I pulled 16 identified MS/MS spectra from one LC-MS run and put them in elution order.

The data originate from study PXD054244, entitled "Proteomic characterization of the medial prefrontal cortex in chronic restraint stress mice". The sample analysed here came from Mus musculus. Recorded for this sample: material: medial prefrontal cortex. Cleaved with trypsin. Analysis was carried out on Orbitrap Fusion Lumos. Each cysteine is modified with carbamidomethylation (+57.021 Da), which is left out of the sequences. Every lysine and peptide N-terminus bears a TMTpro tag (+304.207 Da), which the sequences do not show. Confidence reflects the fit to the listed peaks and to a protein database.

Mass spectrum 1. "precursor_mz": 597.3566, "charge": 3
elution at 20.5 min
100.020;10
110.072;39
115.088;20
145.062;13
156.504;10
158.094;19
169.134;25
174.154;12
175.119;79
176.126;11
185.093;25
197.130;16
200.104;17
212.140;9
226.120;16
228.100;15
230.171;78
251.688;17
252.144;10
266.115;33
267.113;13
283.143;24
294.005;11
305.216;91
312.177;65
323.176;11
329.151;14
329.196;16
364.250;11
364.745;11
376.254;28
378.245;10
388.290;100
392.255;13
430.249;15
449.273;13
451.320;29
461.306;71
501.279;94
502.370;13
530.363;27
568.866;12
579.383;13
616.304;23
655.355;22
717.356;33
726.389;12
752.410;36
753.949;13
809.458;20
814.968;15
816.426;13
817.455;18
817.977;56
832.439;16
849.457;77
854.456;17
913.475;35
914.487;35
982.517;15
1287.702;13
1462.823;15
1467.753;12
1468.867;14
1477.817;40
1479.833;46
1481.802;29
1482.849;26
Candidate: KAQQAITEHR [0.90]
Identified fragments: [(110.072, "imm(H)"), (158.094, "y(1)-NH3"), (175.119, "y(1)"), (305.216, "whole tag"), (312.177, "y(2)"), (655.355, "y(5)"), (726.389, "y(6)"), (854.456, "y(7)"), (982.517, "y(8)")]

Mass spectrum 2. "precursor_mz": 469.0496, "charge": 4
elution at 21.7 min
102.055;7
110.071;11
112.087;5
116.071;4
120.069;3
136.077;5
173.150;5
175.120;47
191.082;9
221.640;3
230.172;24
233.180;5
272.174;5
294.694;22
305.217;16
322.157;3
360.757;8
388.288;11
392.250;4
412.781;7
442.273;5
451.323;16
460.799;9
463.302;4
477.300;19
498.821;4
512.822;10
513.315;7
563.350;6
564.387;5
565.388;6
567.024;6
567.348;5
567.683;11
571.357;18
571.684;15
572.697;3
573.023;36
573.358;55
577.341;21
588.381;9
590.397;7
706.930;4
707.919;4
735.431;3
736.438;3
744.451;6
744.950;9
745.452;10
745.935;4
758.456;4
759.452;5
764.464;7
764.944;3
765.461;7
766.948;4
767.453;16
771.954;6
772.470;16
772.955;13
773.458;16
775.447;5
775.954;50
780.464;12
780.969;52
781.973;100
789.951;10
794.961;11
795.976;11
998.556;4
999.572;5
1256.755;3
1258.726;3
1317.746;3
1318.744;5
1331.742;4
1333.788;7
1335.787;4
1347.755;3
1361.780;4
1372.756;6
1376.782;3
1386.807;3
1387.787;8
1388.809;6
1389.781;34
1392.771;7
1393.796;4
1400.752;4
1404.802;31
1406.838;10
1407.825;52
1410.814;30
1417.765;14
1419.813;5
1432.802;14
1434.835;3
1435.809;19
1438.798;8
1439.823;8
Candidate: SKEAEIKR [0.90]
Identified fragments: [(102.055, "imm(E)"), (112.087, "imm(R-NH3)"), (175.120, "y(1)"), (305.217, "whole tag"), (360.757, "y(3)(2+)"), (392.250, "b(1)"), (412.781, "b(2)(2+)"), (460.799, "y(5)(2+)"), (477.300, "b(3)(2+)"), (512.822, "b(4)(2+)"), (567.024, "b(7)(3+)"), (577.341, "b(5)(2+)"), (590.397, "y(2)-NH3")]

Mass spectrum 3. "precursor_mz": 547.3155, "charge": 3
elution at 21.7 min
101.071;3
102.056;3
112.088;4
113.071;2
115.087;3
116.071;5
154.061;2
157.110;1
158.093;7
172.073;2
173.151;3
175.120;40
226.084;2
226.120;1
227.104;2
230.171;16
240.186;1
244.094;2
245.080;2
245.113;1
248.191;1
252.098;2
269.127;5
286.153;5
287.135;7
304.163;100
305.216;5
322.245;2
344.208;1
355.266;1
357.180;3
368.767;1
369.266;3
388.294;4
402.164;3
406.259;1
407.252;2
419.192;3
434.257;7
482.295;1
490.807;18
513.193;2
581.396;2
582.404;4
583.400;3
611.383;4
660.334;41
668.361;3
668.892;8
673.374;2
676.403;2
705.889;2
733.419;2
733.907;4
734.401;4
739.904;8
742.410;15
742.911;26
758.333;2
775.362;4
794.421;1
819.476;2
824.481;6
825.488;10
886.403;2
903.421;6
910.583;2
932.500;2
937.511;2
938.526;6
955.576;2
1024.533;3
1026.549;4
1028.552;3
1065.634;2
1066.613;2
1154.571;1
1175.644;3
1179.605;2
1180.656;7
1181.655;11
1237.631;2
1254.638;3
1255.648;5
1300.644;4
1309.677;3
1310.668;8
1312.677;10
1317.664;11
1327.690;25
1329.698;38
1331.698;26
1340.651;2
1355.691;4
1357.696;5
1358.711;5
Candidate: KQDLQDER [0.99]
Identified fragments: [(101.071, "imm(Q)"), (102.056, "imm(E)"), (112.088, "imm(R-NH3)"), (157.110, "y(1)-H2O"), (158.093, "y(1)-NH3"), (175.120, "y(1)"), (244.094, "int QD"), (245.080, "int DE"), (286.153, "y(2)-H2O"), (287.135, "y(2)-NH3"), (304.163, "y(2)"), (305.216, "whole tag"), (357.180, "int QDL"), (369.266, "b(1)(2+)"), (402.164, "y(3)-NH3"), (419.192, "y(3)"), (482.295, "b(3)-NH3(2+)"), (490.807, "b(3)(2+)"), (611.383, "b(5)(2+)"), (660.334, "y(5)"), (668.892, "b(6)(2+)"), (733.419, "b(7)(2+)"), (758.333, "y(6)-NH3"), (775.362, "y(6)"), (903.421, "y(7)")]

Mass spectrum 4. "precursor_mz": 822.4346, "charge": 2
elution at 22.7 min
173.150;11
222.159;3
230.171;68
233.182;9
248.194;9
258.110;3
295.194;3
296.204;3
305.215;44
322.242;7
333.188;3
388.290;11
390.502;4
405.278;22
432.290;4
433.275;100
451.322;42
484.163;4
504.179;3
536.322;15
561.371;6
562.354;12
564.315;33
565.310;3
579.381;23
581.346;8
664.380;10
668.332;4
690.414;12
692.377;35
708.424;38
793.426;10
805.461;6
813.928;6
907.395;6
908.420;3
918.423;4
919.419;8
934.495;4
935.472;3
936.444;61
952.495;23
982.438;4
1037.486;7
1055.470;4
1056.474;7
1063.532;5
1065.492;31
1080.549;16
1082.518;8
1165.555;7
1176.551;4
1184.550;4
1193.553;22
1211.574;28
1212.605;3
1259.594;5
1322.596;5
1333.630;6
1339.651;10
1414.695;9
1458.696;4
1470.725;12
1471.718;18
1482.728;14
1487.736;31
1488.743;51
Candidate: QMQEDEQK [0.99]
Identified fragments: [(258.110, "int QE"), (305.215, "whole tag"), (405.278, "a(1)"), (433.275, "b(1)"), (451.322, "y(1)"), (504.179, "int MQED"), (536.322, "a(2)"), (561.371, "y(2)-H2O"), (562.354, "y(2)-NH3"), (564.315, "b(2)"), (579.381, "y(2)"), (664.380, "a(3)"), (690.414, "y(3)-H2O"), (692.377, "b(3)"), (708.424, "y(3)"), (813.928, "precursor-NH3(2+)"), (919.419, "b(5)-NH3"), (935.472, "y(5)-NH3"), (936.444, "b(5)"), (952.495, "y(5)"), (1037.486, "a(6)"), (1063.532, "y(6)-NH3"), (1065.492, "b(6)"), (1080.549, "y(6)"), (1165.555, "a(7)"), (1193.553, "b(7)")]

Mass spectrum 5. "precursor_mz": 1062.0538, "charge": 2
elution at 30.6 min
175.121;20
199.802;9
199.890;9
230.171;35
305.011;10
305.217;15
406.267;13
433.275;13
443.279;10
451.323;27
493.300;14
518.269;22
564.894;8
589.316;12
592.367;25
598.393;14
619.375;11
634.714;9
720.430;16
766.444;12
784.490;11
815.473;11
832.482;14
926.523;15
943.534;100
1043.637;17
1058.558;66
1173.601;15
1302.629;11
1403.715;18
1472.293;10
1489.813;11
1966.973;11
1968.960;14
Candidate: TSVQTEDDQLIAGQSAR [0.99]
Identified fragments: [(175.121, "y(1)"), (305.217, "whole tag"), (406.267, "b(1)"), (493.300, "b(2)"), (518.269, "y(5)"), (589.316, "y(6)"), (592.367, "b(3)"), (720.430, "b(4)"), (815.473, "y(8)"), (926.523, "y(9)-NH3"), (943.534, "y(9)"), (1058.558, "y(10)"), (1173.601, "y(11)"), (1302.629, "y(12)"), (1403.715, "b(10)-H2O")]

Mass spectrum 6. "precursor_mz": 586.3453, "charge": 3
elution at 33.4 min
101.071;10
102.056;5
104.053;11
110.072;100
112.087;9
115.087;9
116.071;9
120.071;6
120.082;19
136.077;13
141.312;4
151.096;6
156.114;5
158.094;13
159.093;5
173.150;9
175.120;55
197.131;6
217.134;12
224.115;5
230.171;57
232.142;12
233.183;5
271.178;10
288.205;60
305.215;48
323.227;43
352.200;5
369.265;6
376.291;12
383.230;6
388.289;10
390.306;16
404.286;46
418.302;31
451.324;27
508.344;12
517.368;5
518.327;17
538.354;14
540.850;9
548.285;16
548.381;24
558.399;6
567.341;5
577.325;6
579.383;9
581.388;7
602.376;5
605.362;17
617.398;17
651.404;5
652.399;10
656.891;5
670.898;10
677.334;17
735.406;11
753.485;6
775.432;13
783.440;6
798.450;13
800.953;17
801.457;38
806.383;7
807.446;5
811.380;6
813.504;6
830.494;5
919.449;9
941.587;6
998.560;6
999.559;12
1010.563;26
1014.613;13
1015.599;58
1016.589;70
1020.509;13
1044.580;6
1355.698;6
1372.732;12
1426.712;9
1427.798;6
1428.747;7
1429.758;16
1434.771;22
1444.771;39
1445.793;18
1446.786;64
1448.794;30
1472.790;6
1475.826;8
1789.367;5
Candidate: KTLEEMELR [0.99]
Identified fragments: [(102.056, "imm(E)"), (104.053, "imm(M)"), (112.087, "imm(R-NH3)"), (158.094, "y(1)-NH3"), (175.120, "y(1)"), (271.178, "y(2)-NH3"), (288.205, "y(2)"), (305.215, "whole tag"), (369.265, "b(1)(2+)"), (540.850, "b(4)(2+)"), (548.285, "y(4)"), (605.362, "b(5)(2+)"), (670.898, "b(6)(2+)"), (677.334, "y(5)"), (735.406, "b(7)(2+)"), (783.440, "b(8)-NH3(2+)"), (806.383, "y(6)"), (919.449, "y(7)"), (1020.509, "y(8)")]

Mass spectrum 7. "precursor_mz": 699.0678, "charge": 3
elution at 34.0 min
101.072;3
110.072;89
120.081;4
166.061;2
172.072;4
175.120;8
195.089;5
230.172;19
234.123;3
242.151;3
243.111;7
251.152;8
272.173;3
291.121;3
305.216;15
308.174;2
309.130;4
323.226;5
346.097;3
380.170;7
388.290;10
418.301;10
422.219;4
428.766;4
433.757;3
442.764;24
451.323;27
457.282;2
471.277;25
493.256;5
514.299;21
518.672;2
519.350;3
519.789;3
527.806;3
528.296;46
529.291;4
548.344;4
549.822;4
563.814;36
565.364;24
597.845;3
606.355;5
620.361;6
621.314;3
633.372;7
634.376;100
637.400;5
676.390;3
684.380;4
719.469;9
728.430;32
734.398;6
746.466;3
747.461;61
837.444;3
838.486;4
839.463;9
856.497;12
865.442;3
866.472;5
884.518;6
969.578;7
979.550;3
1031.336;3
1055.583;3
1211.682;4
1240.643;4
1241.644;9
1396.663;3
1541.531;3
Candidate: LTDIHGNALQYNK [0.99]
Identified fragments: [(101.072, "imm(Q)"), (110.072, "imm(H)"), (172.072, "int GN"), (195.089, "int HG"), (242.151, "int LQ"), (243.111, "int GNA"), (251.152, "int IH"), (305.216, "whole tag"), (308.174, "int IHG"), (309.130, "int HGN"), (380.170, "int HGNA"), (418.301, "b(1)"), (422.219, "int IHGN"), (433.757, "b(5)-H2O(2+)"), (442.764, "b(5)(2+)"), (451.323, "y(1)"), (471.277, "b(6)(2+)"), (519.350, "b(2)"), (519.789, "b(7)-NH3(2+)"), (528.296, "b(7)(2+)"), (548.344, "y(2)-NH3"), (563.814, "b(8)(2+)"), (565.364, "y(2)"), (620.361, "b(9)(2+)"), (634.376, "b(3)"), (684.380, "b(10)(2+)"), (719.469, "a(4)"), (728.430, "y(3)"), (747.461, "b(4)"), (839.463, "y(12)(2+)"), (856.497, "y(4)"), (884.518, "b(5)"), (969.578, "y(5)"), (1055.583, "b(7)"), (1211.682, "y(8)")]

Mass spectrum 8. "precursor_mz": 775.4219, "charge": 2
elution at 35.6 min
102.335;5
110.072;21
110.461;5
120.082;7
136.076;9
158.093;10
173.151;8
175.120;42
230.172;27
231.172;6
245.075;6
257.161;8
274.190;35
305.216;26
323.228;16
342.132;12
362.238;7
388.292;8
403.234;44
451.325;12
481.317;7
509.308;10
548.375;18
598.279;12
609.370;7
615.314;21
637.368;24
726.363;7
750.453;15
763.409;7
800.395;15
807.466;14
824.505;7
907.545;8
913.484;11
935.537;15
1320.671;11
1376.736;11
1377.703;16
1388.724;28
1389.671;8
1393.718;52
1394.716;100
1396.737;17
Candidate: GFQLGQPDEVR [0.99]
Identified fragments: [(120.082, "imm(F)"), (158.093, "y(1)-NH3"), (175.120, "y(1)"), (257.161, "y(2)-NH3"), (274.190, "y(2)"), (305.216, "whole tag"), (342.132, "int PDE"), (362.238, "b(1)"), (403.234, "y(3)"), (481.317, "a(2)"), (509.308, "b(2)"), (609.370, "a(3)"), (615.314, "y(5)"), (637.368, "b(3)"), (750.453, "b(4)"), (800.395, "y(7)"), (807.466, "b(5)"), (907.545, "a(6)"), (913.484, "y(8)"), (935.537, "b(6)")]

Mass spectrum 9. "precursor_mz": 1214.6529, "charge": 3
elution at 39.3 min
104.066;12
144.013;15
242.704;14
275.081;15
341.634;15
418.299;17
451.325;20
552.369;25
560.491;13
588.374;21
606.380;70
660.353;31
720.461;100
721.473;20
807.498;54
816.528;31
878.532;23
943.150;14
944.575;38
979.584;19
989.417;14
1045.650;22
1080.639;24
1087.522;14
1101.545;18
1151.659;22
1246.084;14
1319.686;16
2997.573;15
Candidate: LSTPLQTNCTASESVVQSPSVATTASPATK [0.90]
Identified fragments: [(275.081, "int NC"), (418.299, "b(1)"), (451.325, "y(1)"), (552.369, "y(2)"), (588.374, "b(3)-H2O"), (606.380, "b(3)"), (720.461, "y(4)"), (807.498, "y(5)"), (816.528, "b(5)"), (878.532, "y(6)"), (944.575, "b(6)"), (979.584, "y(7)"), (1080.639, "y(8)"), (1151.659, "y(9)"), (1319.686, "b(9)")]

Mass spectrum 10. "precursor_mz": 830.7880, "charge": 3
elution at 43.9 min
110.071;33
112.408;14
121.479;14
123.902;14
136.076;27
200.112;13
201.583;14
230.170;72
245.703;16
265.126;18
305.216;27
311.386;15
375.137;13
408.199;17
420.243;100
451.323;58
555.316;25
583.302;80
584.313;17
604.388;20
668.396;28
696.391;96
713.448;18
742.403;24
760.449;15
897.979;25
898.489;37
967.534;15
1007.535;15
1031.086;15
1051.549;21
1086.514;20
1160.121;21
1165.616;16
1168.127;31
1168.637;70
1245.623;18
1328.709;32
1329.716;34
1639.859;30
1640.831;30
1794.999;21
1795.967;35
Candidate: DYIPVDQEELRDYVK [0.90]
Identified fragments: [(136.076, "imm(Y)"), (305.216, "whole tag"), (420.243, "b(1)"), (451.323, "y(1)"), (555.316, "a(2)"), (583.302, "b(2)"), (668.396, "a(3)"), (696.391, "b(3)"), (713.448, "y(3)"), (742.403, "y(9)(2+)"), (897.979, "y(12)(2+)"), (967.534, "y(5)-NH3"), (1007.535, "b(6)")]

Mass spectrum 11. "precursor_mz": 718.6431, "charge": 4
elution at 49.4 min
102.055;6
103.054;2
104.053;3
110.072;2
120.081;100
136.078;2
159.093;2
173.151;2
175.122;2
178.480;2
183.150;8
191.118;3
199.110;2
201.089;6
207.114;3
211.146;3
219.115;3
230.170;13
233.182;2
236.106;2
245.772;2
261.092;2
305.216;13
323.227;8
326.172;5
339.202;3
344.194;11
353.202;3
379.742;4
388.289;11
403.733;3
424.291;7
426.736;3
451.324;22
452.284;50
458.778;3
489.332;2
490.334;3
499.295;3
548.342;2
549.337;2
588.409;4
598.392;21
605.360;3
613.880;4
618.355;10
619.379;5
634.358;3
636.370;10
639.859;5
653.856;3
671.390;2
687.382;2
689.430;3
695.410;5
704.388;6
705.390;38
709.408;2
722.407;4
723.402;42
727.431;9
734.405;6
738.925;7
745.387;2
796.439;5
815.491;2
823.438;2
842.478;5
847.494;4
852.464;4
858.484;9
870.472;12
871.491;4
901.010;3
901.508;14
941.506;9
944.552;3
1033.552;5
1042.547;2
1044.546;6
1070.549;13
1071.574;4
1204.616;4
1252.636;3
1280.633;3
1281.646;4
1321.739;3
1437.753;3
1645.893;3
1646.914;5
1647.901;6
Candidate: FPSSFAEPLDKGEMEFK [0.99]
Identified fragments: [(102.055, "imm(E)"), (104.053, "imm(M)"), (120.081, "imm(F)"), (183.150, "int PL-CO"), (191.118, "int FA-CO"), (201.089, "int AE"), (211.146, "int PL"), (219.115, "int FA"), (261.092, "int EM"), (305.216, "whole tag"), (326.172, "int PLD"), (424.291, "a(1)"), (451.324, "y(1)"), (452.284, "b(1)"), (490.334, "int KG"), (548.342, "int DK"), (549.337, "b(2)"), (598.392, "y(2)"), (605.360, "int DKG"), (618.355, "b(3)-H2O"), (619.379, "int KGE"), (636.370, "b(3)"), (695.410, "a(4)"), (705.390, "b(4)-H2O"), (723.402, "b(4)"), (727.431, "y(3)"), (734.405, "int DKGE"), (738.925, "y(7)(2+)"), (796.439, "y(8)(2+)"), (842.478, "a(5)"), (852.464, "b(5)-H2O"), (858.484, "y(4)"), (870.472, "b(5)"), (901.508, "y(10)(2+)"), (941.506, "b(6)"), (1044.546, "y(6)"), (1070.549, "b(7)")]

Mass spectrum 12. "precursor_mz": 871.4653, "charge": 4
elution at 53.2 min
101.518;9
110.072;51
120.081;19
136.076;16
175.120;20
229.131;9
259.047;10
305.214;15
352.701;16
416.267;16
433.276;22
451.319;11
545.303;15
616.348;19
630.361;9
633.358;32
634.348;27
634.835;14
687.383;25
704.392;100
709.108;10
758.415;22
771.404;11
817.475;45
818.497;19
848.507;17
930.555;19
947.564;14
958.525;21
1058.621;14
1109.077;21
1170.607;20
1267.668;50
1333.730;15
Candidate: QAEAILSNQEYTLAHLEPPDSLAAAEAGIR [0.90]
Identified fragments: [(110.072, "imm(H)"), (136.076, "imm(Y)"), (175.120, "y(1)"), (305.214, "whole tag"), (416.267, "y(4)"), (433.276, "b(1)"), (545.303, "y(5)"), (616.348, "y(6)"), (633.358, "b(3)"), (634.348, "y(13)(2+)"), (687.383, "y(7)"), (704.392, "b(4)"), (758.415, "y(8)"), (817.475, "b(5)"), (930.555, "b(6)"), (958.525, "y(10)"), (1170.607, "y(12)"), (1267.668, "y(13)")]

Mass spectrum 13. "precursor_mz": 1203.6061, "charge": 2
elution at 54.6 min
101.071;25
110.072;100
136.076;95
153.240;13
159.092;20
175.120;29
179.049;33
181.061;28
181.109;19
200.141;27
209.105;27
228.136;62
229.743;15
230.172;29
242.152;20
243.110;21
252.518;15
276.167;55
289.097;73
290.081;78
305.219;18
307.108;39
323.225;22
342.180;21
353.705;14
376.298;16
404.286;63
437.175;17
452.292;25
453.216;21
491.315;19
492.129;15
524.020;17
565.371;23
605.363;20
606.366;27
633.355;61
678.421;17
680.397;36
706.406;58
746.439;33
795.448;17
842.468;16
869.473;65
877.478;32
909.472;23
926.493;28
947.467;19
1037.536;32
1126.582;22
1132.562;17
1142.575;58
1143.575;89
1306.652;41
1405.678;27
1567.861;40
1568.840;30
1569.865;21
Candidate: VSNTYGTDYVQNLNLLQC [0.99]
Identified fragments: [(101.071, "imm(Q)"), (136.076, "imm(Y)"), (179.049, "y(1)"), (289.097, "y(2)-H2O"), (290.081, "y(2)-NH3"), (307.108, "y(2)"), (342.180, "int VQN"), (404.286, "b(1)"), (491.315, "b(2)"), (605.363, "b(3)"), (706.406, "b(4)"), (869.473, "b(5)"), (909.472, "b(6)-NH3"), (926.493, "b(6)"), (1142.575, "b(8)")]

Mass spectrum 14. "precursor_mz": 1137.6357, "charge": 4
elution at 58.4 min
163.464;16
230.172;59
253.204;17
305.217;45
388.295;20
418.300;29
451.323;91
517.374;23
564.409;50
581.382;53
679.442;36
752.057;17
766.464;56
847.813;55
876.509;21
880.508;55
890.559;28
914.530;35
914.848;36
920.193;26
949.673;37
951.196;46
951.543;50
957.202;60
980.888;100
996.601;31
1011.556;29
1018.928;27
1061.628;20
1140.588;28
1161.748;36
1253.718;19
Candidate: IVKPNGEKPDEFESGISQALLELEMNSDLK [0.90]
Identified fragments: [(305.217, "whole tag"), (418.300, "b(1)"), (451.323, "y(1)"), (517.374, "b(2)"), (564.409, "y(2)"), (679.442, "y(3)"), (766.464, "y(4)"), (880.508, "y(5)"), (949.673, "b(3)"), (1011.556, "y(6)"), (1140.588, "y(7)")]

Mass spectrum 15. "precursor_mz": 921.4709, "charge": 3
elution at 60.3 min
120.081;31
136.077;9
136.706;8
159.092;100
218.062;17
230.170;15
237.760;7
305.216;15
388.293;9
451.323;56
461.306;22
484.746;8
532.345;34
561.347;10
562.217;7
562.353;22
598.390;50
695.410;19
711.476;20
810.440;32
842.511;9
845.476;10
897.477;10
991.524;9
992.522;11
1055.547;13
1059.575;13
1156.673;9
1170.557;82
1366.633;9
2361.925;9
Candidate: GVAYDSSADWFSLGCMLFK [0.99]
Identified fragments: [(120.081, "imm(F)"), (136.077, "imm(Y)"), (159.092, "imm(W)"), (218.062, "int GC"), (305.216, "whole tag"), (451.323, "y(1)"), (461.306, "b(2)"), (532.345, "b(3)"), (598.390, "y(2)"), (695.410, "b(4)"), (711.476, "y(3)"), (810.440, "b(5)"), (842.511, "y(4)"), (897.477, "b(6)"), (1055.547, "b(8)"), (1059.575, "y(6)"), (1170.557, "b(9)")]

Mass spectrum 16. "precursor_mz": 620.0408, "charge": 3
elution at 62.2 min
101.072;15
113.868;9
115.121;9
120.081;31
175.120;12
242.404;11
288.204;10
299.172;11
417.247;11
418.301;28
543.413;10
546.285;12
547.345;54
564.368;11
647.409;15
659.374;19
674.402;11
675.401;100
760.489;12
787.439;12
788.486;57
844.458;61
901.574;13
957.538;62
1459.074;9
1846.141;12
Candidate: LEQLILGQLEELR [0.99]
Identified fragments: [(101.072, "imm(Q)"), (175.120, "y(1)"), (288.204, "y(2)"), (299.172, "int LGQ"), (417.247, "y(3)"), (418.301, "b(1)"), (546.285, "y(4)"), (547.345, "b(2)"), (647.409, "a(3)"), (659.374, "y(5)"), (675.401, "b(3)"), (760.489, "a(4)"), (787.439, "y(6)"), (788.486, "b(4)"), (844.458, "y(7)"), (901.574, "b(5)"), (957.538, "y(8)")]